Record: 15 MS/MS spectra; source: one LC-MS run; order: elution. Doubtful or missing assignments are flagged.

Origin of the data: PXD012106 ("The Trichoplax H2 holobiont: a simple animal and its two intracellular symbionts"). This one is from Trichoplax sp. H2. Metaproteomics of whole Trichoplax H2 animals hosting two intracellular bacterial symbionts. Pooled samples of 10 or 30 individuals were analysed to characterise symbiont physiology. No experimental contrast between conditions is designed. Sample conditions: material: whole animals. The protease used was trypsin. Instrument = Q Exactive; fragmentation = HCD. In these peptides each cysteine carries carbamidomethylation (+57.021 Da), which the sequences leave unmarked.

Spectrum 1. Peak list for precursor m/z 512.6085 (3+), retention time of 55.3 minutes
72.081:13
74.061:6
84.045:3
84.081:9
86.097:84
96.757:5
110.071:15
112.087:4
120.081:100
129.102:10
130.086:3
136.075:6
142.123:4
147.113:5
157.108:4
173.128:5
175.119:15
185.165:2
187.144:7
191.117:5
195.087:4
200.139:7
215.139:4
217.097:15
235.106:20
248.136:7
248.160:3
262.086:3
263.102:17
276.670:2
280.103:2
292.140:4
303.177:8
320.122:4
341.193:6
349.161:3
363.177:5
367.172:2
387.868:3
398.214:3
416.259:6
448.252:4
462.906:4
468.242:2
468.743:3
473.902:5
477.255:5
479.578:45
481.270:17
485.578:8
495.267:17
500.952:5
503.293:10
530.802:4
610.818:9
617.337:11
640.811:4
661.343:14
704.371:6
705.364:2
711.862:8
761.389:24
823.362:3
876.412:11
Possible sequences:
1. ITTCVPHTTRPPR - almost certain, 99%
Calculated monoisotopic mass: 1534.8038 Da
Assigned peaks:
72.081 immonium V
74.061 immonium T
86.097 immonium L/I
110.071 immonium H
112.087 immonium R-NH3
157.108 y(1)-H2O
175.119 y(1)
187.144 a(2)
215.139 b(2)
481.270 y(8)²⁺
530.802 y(9)²⁺
610.818 y(10)²⁺
661.343 y(11)²⁺
711.862 y(12)²⁺

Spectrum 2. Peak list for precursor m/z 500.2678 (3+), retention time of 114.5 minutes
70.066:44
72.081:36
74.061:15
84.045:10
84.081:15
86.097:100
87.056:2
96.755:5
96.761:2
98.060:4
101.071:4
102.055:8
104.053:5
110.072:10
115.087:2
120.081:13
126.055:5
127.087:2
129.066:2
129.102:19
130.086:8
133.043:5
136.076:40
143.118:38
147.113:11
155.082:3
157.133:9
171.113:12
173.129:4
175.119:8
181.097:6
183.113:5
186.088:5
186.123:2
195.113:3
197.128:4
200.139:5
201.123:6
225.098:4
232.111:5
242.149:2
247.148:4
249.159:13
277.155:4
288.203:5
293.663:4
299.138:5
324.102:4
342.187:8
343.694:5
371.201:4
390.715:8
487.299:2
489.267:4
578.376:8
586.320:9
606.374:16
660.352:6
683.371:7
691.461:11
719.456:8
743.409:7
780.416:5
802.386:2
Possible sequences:
1. GLEAANVTGPNGTAVK - highly likely, 90%
Calculated monoisotopic mass: 1497.7787 Da
Assigned peaks:
70.066 immonium P
72.081 immonium V
74.061 y(1)²⁺
84.045 immonium E-H2O
84.081 immonium K-NH3
86.097 immonium L/I
87.056 immonium N
102.055 immonium E
127.087 internal-GP-CO
129.102 y(1)-H2O
130.086 y(1)-NH3
143.118 a(2)
147.113 y(1)
155.082 internal-GP
171.113 b(2)
186.088 internal-AN
201.123 y(4)-NH3²⁺
343.694 y(7)²⁺
743.409 y(8)

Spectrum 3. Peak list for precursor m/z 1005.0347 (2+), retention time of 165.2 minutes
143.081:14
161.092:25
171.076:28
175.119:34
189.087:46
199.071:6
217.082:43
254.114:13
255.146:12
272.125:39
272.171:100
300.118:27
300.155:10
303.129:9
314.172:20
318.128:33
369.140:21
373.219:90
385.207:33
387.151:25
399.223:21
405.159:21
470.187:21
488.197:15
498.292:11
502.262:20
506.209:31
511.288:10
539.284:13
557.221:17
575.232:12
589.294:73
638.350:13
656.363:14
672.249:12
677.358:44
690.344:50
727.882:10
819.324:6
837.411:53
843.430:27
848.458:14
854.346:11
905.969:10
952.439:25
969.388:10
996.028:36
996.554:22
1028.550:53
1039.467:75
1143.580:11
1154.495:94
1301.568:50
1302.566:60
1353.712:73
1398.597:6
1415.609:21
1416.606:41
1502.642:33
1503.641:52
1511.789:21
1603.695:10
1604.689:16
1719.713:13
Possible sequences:
1. VVDALGTPIDGKGPINASER - almost certain, 99%
Calculated monoisotopic mass: 2008.0589 Da
Assigned peaks:
175.119 y(1)
300.155 internal-DAL
314.172 b(3)
385.207 b(4)
399.223 internal-VDAL
498.292 b(5)
511.288 internal-PIDGK
638.350 b(7)-H2O
656.363 b(7)
677.358 y(13)²⁺
727.882 y(14)²⁺
843.430 y(8)
848.458 y(17)²⁺
905.969 y(18)²⁺
996.028 prec-H2O²⁺
1028.550 y(10)
1143.580 y(11)
1353.712 y(13)
1511.789 y(15)
Looks chimeric with: STTDTSNFDSDFTSETPR/2 at m/z 1004.42, with b(2) 189.087, y(2) 272.171, y(3) 373.219, b(4) 405.159, y(4) 502.262, b(5) 506.209, y(5) 589.294, y(6) 690.344, y(7) 837.411, y(8) 952.439, y(9) 1039.467, y(10) 1154.495, y(11) 1301.568, y(12) 1415.609, y(13) 1502.642, y(14) 1603.695

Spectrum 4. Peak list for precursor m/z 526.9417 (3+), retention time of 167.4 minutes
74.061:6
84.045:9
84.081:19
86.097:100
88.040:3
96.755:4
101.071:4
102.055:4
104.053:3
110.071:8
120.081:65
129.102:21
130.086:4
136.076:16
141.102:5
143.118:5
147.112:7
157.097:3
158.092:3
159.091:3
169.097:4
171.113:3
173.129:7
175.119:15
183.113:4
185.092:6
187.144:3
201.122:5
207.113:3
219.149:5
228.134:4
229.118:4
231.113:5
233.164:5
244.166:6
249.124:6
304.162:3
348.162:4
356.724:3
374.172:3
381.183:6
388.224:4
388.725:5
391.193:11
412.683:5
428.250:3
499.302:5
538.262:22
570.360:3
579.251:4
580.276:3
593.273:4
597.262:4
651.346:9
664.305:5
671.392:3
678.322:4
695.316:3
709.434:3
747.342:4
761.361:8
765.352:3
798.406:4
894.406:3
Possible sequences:
1. MKLNIAFPATGCQK - highly likely, 90%
Calculated monoisotopic mass: 1577.8058 Da
Assigned peaks:
74.061 y(1)²⁺
84.045 immonium Q-NH3
84.081 immonium K-NH3
86.097 immonium L/I
101.071 immonium Q
104.053 immonium M
120.081 immonium F
129.102 y(1)-H2O
130.086 y(1)-NH3
141.102 internal-PA-CO
147.112 y(1)
169.097 internal-PA
228.134 internal-LN
381.183 y(7)²⁺
538.262 y(10)-NH3²⁺
593.273 y(5)
651.346 y(12)-H2O²⁺
664.305 y(6)
671.392 b(6)
761.361 y(7)

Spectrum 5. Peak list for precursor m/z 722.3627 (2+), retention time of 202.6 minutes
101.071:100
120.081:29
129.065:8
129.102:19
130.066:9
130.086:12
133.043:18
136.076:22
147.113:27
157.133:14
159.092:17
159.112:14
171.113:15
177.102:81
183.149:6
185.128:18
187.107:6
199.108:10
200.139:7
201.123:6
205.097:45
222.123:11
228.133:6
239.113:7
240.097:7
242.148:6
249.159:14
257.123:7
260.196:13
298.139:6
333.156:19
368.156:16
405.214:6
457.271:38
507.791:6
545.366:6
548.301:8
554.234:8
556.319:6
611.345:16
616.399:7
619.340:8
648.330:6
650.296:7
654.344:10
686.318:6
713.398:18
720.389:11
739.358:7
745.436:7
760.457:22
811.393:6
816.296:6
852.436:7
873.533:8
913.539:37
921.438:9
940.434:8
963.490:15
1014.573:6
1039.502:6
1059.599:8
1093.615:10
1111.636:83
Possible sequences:
1. LYQVEYAMEAVK - highly likely, 90%
Calculated monoisotopic mass: 1442.7116 Da
Assigned peaks:
101.071 immonium Q
129.102 y(1)-H2O
130.086 y(1)-NH3
136.076 immonium Y
147.113 y(1)
249.159 a(2)
405.214 b(3)
648.330 y(6)
811.393 y(7)
940.434 y(8)
1039.502 y(9)

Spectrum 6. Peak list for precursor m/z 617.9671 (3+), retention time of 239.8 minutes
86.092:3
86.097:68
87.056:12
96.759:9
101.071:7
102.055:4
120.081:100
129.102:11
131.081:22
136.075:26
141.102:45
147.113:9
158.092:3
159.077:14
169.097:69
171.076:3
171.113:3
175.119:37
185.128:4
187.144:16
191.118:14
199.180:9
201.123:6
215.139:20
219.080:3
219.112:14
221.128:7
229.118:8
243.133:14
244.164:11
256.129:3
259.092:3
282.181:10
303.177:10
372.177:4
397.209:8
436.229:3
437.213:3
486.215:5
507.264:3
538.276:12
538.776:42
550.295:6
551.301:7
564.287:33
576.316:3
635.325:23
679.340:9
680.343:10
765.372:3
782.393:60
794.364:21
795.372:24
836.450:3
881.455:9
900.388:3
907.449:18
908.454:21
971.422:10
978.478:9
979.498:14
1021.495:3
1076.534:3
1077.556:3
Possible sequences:
1. IEEELGDNAVFAGANFR - almost certain, 99%
Calculated monoisotopic mass: 1850.8799 Da
Assigned peaks:
86.097 immonium L/I
87.056 immonium N
102.055 immonium E
120.081 immonium F
158.092 y(1)-NH3
171.113 internal-LG
175.119 y(1)
191.118 internal-FA-CO
215.139 a(2)
219.112 internal-FA
243.133 b(2)
259.092 internal-EE
372.177 b(3)
436.229 y(3)
507.264 y(4)
564.287 y(5)
635.325 y(6)
765.372 y(7)-NH3
782.393 y(7)
881.455 y(8)
900.388 b(8)
971.422 b(9)
Looks chimeric with: SAPALDELFDR/2 at m/z 617.31, with b(2) 159.077, b(3) 256.129, y(3) 437.213, y(4) 550.295, y(5) 679.340, y(6) 794.364, y(7) 907.449

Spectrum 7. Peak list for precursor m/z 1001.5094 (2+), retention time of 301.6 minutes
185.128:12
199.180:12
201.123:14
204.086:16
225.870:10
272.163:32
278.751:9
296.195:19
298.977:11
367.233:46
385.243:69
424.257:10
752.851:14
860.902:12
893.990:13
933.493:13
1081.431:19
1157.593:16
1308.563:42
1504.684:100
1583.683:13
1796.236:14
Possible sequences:
1. ISLALPVGAVMNCADNTGAK - highly likely, 90%
Calculated monoisotopic mass: 2001.0023 Da
Assigned peaks:
185.128 internal-LA
201.123 b(2)
296.195 b(3)-H2O
367.233 b(4)-H2O
385.243 b(4)
424.257 internal-PVGAV
752.851 y(15)²⁺
1081.431 y(10)
1308.563 y(13)
1504.684 y(15)

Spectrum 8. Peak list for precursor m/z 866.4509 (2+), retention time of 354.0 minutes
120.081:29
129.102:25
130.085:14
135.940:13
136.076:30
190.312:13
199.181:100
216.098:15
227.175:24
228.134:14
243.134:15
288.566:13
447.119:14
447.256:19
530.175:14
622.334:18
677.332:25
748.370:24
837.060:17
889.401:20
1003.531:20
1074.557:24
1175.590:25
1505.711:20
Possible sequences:
1. LLNDTTAAALAYGFYK - highly likely, 90%
Calculated monoisotopic mass: 1730.8879 Da
Assigned peaks:
120.081 immonium F
129.102 y(1)-H2O
130.085 y(1)-NH3
136.076 immonium Y
199.181 a(2)
227.175 b(2)
228.134 internal-LN
677.332 y(5)
748.370 y(6)
1003.531 y(9)
1074.557 y(10)
1175.590 y(11)
1505.711 y(14)

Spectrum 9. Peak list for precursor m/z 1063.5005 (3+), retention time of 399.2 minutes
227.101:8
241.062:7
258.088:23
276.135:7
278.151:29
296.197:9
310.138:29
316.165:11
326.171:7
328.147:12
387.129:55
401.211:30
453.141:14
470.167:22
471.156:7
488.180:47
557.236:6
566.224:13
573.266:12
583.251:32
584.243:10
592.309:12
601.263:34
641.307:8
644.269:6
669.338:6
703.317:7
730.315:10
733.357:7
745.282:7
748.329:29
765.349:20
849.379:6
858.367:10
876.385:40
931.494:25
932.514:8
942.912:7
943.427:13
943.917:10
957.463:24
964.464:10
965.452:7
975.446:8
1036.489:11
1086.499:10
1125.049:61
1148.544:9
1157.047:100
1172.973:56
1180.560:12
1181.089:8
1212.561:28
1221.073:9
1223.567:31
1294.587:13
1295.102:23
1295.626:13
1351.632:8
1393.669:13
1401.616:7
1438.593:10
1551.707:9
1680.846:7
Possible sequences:
1. CPETLFQPAFIGM[Oxidation]ESAGIHETTYNSIMK - highly likely, 90%
Calculated monoisotopic mass: 3187.4664 Da
Assigned peaks:
227.101 internal-PE
258.088 b(2)
276.135 internal-FQ
278.151 y(2)
310.138 internal-PET-H2O
316.165 internal-PAF
328.147 internal-PET
387.129 b(3)
470.167 b(4)-H2O
488.180 b(4)
573.266 a(5)
583.251 b(5)-H2O
592.309 y(5)
601.263 b(5)
730.315 b(6)-H2O
748.329 b(6)
858.367 b(7)-H2O
876.385 b(7)
942.912 y(17)²⁺
957.463 y(8)
1086.499 y(9)
1148.544 y(21)-NH3²⁺
1157.047 y(21)²⁺
1212.561 y(22)-NH3²⁺
1221.073 y(22)²⁺
1223.567 y(10)
1294.587 y(23)²⁺
1393.669 y(12)

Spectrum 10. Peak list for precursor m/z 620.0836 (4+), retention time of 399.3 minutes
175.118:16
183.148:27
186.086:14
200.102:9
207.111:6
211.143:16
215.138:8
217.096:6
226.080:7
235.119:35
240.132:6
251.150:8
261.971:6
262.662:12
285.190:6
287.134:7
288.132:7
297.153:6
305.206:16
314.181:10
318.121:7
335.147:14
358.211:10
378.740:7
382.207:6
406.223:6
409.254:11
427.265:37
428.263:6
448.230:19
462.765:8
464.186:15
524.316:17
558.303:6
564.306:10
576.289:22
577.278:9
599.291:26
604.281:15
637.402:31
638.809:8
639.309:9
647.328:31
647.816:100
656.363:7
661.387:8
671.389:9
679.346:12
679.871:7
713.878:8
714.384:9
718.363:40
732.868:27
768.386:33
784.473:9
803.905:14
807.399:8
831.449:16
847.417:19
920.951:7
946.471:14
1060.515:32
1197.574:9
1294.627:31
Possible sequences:
1. GQKIPIFSAAGLPHNDIAAQICR - almost certain, 99%
Calculated monoisotopic mass: 2476.3009 Da
Assigned peaks:
175.118 y(1)
183.148 internal-IP-CO
186.086 b(2)
200.102 internal-AQ
211.143 internal-IP
235.119 internal-PH
262.662 b(5)²⁺
287.134 internal-SAAG
297.153 b(3)-NH3
314.181 b(3)
318.121 y(2)-NH3
335.147 y(2)
358.211 internal-PIF
409.254 b(4)-H2O
427.265 b(4)
448.230 y(3)
462.765 b(9)-H2O²⁺
464.186 internal-PHND
524.316 b(5)
576.289 y(4)
599.291 y(10)²⁺
637.402 b(6)
638.809 y(11)-H2O²⁺
639.309 y(11)-NH3²⁺
647.328 y(5)
647.816 y(11)²⁺
718.363 y(6)
732.868 y(13)²⁺
768.386 y(14)²⁺
784.473 b(7)
803.905 y(15)²⁺
831.449 y(7)
847.417 y(16)²⁺
920.951 y(17)²⁺
946.471 y(8)
1060.515 y(9)
1197.574 y(10)
1294.627 y(11)

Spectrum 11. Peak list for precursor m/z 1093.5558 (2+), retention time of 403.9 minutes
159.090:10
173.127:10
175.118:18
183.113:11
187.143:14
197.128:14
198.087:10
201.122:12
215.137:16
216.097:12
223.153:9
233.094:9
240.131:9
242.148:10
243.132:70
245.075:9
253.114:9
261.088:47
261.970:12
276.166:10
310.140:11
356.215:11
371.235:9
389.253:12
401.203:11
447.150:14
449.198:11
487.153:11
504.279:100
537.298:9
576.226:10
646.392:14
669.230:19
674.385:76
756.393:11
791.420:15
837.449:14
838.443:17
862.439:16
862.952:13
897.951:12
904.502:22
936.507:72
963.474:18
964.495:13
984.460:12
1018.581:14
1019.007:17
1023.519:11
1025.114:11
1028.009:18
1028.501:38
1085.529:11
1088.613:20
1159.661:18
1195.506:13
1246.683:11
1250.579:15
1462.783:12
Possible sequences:
1. KFLDGIYVSNKETIDAMEI - almost certain, 99%
Calculated monoisotopic mass: 2185.0977 Da
Assigned peaks:
187.143 internal-TI-CO
197.128 internal-TI-H2O
215.137 internal-TI
233.094 internal-ME-CO
243.132 y(2)-H2O
261.088 internal-ME
276.166 b(2)
371.235 b(3)-H2O
389.253 b(3)
447.150 internal-DAME
449.198 internal-DGIY
504.279 b(4)
674.385 b(6)
837.449 b(7)
862.439 b(15)²⁺
897.951 b(16)²⁺
936.507 b(8)
963.474 b(17)²⁺
1019.007 b(18)-H2O²⁺
1028.009 b(18)²⁺
1250.579 y(11)

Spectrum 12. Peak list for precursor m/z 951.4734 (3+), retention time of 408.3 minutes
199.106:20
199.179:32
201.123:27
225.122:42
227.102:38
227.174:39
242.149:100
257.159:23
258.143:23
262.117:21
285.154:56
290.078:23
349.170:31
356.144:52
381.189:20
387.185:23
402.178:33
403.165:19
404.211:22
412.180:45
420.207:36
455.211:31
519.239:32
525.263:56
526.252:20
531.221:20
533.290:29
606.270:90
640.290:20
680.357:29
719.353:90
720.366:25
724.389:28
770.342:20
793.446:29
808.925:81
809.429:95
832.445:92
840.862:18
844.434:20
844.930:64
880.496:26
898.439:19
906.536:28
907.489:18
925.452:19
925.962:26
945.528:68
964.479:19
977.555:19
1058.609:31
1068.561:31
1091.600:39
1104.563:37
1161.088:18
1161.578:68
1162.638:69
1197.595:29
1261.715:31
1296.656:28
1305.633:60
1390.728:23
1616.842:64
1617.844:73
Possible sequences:
1. NPAEIPWGVSGADYVVESTGVFTTLDK - highly likely, 90%
Calculated monoisotopic mass: 2851.3916 Da
Assigned peaks:
412.180 b(4)
525.263 b(5)
724.389 y(6)
964.479 b(9)
1068.561 y(10)
1161.578 b(12)-H2O
1197.595 y(11)
1296.656 y(12)
Looks chimeric with: VGQPEEVANAILFLASDK/2 at m/z 951.01, with b(3) 285.154, y(3) 349.170, y(4) 420.207, y(5) 533.290, b(6) 640.290, y(6) 680.357, y(7) 793.446, y(9) 977.555, y(10) 1091.600, y(11) 1162.638, y(12) 1261.715, y(15) 1616.842

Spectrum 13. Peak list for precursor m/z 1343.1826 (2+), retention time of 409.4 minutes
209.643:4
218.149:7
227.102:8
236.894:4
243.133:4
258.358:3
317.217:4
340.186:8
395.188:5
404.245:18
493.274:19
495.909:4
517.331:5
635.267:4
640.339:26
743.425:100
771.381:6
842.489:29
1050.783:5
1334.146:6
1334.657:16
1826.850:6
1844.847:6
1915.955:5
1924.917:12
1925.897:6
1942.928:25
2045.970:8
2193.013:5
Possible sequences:
1. ELLHFMGTSTFSEYTVVPEISVAK - highly likely, 90%
Calculated monoisotopic mass: 2684.3408 Da
Assigned peaks:
218.149 y(2)
227.102 internal-PE
243.133 b(2)
317.217 y(3)
340.186 internal-PEI
404.245 y(4)
493.274 b(4)
517.331 y(5)
640.339 b(5)
743.425 y(7)
771.381 b(6)
842.489 y(8)
1334.146 prec-H2O²⁺
1334.657 prec-NH3²⁺
1924.917 b(17)-H2O
1942.928 b(17)
2045.970 y(19)

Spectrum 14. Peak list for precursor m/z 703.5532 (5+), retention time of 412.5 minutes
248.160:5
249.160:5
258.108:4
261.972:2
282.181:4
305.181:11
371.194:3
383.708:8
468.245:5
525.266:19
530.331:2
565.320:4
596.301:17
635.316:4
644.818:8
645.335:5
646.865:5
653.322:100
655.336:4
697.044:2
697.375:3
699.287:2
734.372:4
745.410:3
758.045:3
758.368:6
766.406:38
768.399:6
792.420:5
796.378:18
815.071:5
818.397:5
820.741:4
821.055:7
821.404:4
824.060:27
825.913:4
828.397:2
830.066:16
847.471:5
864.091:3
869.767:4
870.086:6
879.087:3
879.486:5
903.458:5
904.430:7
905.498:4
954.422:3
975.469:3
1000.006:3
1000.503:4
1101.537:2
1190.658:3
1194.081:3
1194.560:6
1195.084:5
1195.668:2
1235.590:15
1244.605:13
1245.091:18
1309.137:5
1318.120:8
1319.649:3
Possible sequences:
1. STSIKLDKNDADFVDVIHSDADTFLLGAGYGTK - highly likely, 90%
Calculated monoisotopic mass: 3512.7311 Da
Assigned peaks:
248.160 y(2)
258.108 b(3)-H2O
305.181 y(3)
371.194 b(4)-H2O
383.708 y(8)²⁺
468.245 y(4)
525.266 y(5)
596.301 y(6)
635.316 y(7)-H2O
644.818 b(12)²⁺
653.322 y(7)
734.372 b(20)³⁺
745.410 b(7)
758.045 b(21)³⁺
758.368 y(15)²⁺
766.406 y(8)
796.378 b(22)³⁺
818.397 y(16)-NH3²⁺
830.066 b(23)³⁺
879.087 b(24)³⁺
879.486 y(9)
1000.006 b(18)²⁺
1000.503 b(18)²⁺ 13C
1194.081 b(22)²⁺
1235.590 b(23)-H2O²⁺
1244.605 b(23)²⁺
1309.137 b(24)-H2O²⁺
1318.120 b(24)²⁺

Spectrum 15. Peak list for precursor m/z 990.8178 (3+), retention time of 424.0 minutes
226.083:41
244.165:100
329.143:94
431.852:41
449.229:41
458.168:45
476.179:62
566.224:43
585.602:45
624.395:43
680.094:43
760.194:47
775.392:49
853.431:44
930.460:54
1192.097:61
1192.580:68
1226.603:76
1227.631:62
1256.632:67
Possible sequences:
1. VDNM[Oxidation]IIQSINLLDQMDKDINTFSMR - about even, 55%
2. something else - about even, 45%
Assigned peaks:
329.143 b(3)
458.168 b(4)-H2O
476.179 b(4)
1226.603 y(10)